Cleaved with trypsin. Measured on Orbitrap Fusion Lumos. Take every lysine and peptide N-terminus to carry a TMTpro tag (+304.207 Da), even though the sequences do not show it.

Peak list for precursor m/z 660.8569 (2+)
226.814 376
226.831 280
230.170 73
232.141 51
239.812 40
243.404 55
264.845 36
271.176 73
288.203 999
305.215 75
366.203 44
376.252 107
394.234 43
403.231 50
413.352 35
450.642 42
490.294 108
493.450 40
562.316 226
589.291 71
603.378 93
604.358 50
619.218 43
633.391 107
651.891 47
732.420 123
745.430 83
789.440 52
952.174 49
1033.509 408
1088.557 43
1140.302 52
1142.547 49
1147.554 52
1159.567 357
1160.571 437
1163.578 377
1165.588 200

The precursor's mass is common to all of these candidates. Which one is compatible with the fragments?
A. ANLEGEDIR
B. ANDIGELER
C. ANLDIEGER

Best fit: A
Matches (b and y ions) = 9 for A, 2 for B and 3 for C.

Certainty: 0.99
Interpreted peaks: 288.203 y2, 403.231 y3, 589.291 y5, 376.252 b1, 490.294 b2, 603.378 b3, 732.420 b4, 789.440 b5, 1033.509 b7, 271.176 y2-NH3, 305.215 intact tag